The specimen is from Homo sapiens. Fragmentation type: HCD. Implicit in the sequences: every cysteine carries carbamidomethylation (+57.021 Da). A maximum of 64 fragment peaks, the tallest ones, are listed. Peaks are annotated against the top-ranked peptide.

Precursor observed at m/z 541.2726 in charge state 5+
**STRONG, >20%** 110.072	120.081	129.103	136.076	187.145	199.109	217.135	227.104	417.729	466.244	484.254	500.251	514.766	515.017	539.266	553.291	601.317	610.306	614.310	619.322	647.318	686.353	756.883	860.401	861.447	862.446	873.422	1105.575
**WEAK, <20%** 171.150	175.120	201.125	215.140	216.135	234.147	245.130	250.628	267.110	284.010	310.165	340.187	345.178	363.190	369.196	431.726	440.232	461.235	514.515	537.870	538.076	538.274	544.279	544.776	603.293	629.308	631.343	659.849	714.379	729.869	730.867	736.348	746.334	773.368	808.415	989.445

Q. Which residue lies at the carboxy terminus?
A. Residue: lysine (K).

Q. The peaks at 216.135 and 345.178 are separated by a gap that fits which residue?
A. Subtraction gives 129.043, which matches the residue mass of glutamate (E) (129.043).

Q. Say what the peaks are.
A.
- y_2, 234.147
- y_3, 363.190
- y_4, 500.251
- y_4 2+, 250.628
- y_6, 714.379
- y_7, 861.447
- y_9, 1105.575
- y_9 2+, 553.291
- y_9 3+, 369.196
- y_15 3+, 614.310
- b_2, 216.135
- b_3, 345.178
- b_7, 862.446
- b_7 2+, 431.726
- b_9 2+, 544.776
- b_10 2+, 601.317
- b_12 2+, 730.867
- y_1-H2O, 129.103
- b_2-NH3, 199.109
- b_4-NH3, 484.254
- p-NH3 5+, 537.870
- internal TL-CO, 187.145
- internal TL, 215.140
- internal PF-CO, 217.135
- internal PE, 227.104
- internal PF, 245.130
- internal HE, 267.110
- internal PEL, 340.187
- internal PELMQH, 736.348
- immonium H, 110.072
- immonium F, 120.081
- immonium Y, 136.076
- p-NH3 5+ 13C, 538.076
- p-NH3 5+ 13C2, 538.274

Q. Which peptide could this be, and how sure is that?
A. SKERPTYPELMQHPFFTLHESK
Reliability: 0.99

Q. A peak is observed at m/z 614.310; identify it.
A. The peak at m/z 614.310 comes from y_15 3+, that is, the last 15 residues (PELMQHPFFTLHESK), charge 3+.

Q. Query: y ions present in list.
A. y2, y3, y4, y6, y7, y9 and y15.